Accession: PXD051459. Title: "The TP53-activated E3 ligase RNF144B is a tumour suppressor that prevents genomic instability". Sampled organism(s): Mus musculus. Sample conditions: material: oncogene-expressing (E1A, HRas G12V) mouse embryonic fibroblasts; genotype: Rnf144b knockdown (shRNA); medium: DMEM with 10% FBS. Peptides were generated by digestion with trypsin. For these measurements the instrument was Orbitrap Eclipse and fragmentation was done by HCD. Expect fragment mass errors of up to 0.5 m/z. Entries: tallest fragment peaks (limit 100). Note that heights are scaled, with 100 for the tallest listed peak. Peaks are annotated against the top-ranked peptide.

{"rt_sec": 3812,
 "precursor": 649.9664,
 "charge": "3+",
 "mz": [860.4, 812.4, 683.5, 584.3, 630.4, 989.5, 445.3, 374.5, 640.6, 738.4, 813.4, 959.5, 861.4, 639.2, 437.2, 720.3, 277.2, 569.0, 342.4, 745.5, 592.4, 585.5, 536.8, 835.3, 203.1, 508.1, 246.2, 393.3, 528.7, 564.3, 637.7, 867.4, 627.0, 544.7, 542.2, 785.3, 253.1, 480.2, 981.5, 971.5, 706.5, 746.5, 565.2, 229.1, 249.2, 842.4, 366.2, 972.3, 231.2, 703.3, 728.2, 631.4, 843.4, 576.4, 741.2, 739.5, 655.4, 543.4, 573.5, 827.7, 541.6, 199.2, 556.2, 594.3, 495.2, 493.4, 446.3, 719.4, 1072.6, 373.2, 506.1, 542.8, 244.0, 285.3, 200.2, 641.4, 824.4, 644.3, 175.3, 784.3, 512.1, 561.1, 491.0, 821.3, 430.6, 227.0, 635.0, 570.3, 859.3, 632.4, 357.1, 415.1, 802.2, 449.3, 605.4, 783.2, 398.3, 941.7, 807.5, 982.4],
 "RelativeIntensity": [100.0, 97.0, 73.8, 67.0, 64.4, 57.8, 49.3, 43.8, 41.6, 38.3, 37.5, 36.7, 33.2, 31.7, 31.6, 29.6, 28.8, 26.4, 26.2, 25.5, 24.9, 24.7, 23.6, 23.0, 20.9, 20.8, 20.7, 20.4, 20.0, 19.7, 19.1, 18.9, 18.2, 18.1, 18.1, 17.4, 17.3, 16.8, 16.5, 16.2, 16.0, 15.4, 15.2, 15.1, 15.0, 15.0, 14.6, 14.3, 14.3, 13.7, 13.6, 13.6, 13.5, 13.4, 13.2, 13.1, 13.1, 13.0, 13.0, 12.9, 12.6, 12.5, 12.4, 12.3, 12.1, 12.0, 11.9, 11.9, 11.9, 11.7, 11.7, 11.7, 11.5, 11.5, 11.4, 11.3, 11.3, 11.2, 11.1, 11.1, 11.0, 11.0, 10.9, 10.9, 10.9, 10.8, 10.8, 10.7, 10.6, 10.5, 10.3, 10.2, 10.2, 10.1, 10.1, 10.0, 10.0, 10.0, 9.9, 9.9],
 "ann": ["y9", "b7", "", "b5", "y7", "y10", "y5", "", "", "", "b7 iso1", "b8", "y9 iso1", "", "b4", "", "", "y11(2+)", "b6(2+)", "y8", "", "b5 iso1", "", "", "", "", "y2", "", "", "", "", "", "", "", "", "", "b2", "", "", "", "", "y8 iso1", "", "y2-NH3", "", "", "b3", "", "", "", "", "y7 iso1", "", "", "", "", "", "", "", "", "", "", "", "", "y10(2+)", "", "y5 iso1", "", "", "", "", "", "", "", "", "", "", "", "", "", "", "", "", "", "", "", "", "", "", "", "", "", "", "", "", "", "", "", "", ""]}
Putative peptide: HDIAFVEFEN[Deamidated]DGQAGAAR
Assignment confidence: high
Modified residues: deamidation on N10
Precursor error: +0.8 ppm
Matched intensity: 39%
Bonds covered: 12 of 17
Organism: Mus musculus
Precursor neutral mass: 1946.877 Da
Residues the ladder does not order: H1-D2, G12-Q13, A14-A16, A17-R18